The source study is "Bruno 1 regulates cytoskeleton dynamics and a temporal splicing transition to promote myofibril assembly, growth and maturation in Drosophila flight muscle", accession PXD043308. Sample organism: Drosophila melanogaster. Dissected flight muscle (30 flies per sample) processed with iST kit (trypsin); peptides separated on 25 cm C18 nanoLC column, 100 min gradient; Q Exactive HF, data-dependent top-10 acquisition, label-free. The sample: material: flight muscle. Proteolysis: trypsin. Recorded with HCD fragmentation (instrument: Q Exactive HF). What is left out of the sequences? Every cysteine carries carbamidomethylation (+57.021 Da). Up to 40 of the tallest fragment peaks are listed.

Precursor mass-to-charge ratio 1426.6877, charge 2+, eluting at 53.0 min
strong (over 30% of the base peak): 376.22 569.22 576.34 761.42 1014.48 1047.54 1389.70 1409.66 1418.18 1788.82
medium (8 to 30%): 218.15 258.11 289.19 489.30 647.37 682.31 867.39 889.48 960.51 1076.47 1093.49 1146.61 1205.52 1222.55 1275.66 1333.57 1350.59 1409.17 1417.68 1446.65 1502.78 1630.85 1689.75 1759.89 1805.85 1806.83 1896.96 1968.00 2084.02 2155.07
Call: QAEQELADAHEQLNEVSAQNASISAAK - 0.99
Intensity explained: 88%; Bonds covered: 18 of 26; Order not shown by the fragments: Q1-D8, A26-K27
Assignments:
* 218.15 = y2+
* 289.19 = y3+
* 376.22 = y4+
* 489.30 = y5+
* 576.34 = y6+
* 647.37 = y7+
* 761.42 = y8+
* 889.48 = y9+
* 960.51 = y10+
* 1047.54 = y11+
* 1146.61 = y12+
* 1275.66 = y13+
* 1389.70 = y14+
* 1502.78 = y15+
* 1630.85 = y16+
* 1759.89 = y17+
* 1896.96 = y18+
* 1968.00 = y19+
* 1093.49 = b10+
* 1222.55 = b11+
* 1350.59 = b12+
* 1805.85 = b16+
* 569.22 = b5-NH3+
* 682.31 = b6-NH3+
* 867.39 = b8-H2O+
* 1076.47 = b10-NH3+
* 1205.52 = b11-NH3+
* 1333.57 = b12-NH3+
* 1446.65 = b13-NH3+
* 1689.75 = b15-NH3+
* 1788.82 = b16-NH3+
* 1417.68 = prec-H2O++
* 1418.18 = prec-NH3++
* 258.11 = int(EQ)